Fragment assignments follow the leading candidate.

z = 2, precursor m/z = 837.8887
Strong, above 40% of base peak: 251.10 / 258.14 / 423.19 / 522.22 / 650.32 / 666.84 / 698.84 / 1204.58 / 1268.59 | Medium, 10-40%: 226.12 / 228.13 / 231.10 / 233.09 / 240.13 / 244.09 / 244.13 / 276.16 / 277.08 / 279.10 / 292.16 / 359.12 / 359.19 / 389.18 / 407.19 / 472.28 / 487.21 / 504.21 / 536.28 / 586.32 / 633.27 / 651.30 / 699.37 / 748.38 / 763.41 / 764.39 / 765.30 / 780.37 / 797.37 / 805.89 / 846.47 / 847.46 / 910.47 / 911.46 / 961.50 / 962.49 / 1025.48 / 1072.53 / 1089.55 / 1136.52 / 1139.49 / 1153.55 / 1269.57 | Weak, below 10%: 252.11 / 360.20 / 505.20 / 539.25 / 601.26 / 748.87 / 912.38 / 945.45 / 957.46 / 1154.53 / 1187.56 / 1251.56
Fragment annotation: 276.16 -> y2 +EK | 423.19 -> y3 +M[+15.9949] | 536.28 -> y4 +L | 650.32 -> y5 +N | 763.41 -> y6 +L | 910.47 -> y7 +F | 1025.48 -> y8 +D | 1153.55 -> y9 +Q | 1268.59 -> y10 +D | 698.84 -> y11++ +K | 780.37 -> y12++ +Y | 279.10 -> b2 +DY | 407.19 -> b3 +K | 522.22 -> b4 +D | 765.30 -> b6 +QD | 912.38 -> b7 +F | 1139.49 -> b9 +LN | 258.14 -> y2-H2O | 359.19 -> y3-CH4SO | 472.28 -> y4-CH4SO | 586.32 -> y5-CH4SO | 846.47 -> y7-CH4SO | 961.50 -> y8-CH4SO | 1089.55 -> y9-CH4SO | 1136.52 -> y9-NH3 | 1204.58 -> y10-CH4SO | 1251.56 -> y10-NH3 | 666.84 -> y11-CH4SO++ | 748.38 -> y12-CH4SO++ | 389.18 -> b3-H2O | 504.21 -> b4-H2O | 505.20 -> b4-NH3 | 251.10 -> a2 | 805.89 -> p-CH4SO++ | 244.13 -> int KD | 359.12 -> int DQD
Top hit: DYKDQDFLNLM[+15.9949]EK 0.99
Modifications: oxidation on M11; Elemental formula: C73H111N17O26S; Theoretical neutral mass: 1673.7607 Da

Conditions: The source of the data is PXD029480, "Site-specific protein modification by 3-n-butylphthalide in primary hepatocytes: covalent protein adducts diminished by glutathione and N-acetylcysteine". Material from Rattus norvegicus was analysed. Cleaved with trypsin. The instrument used was Q Exactive HF-X.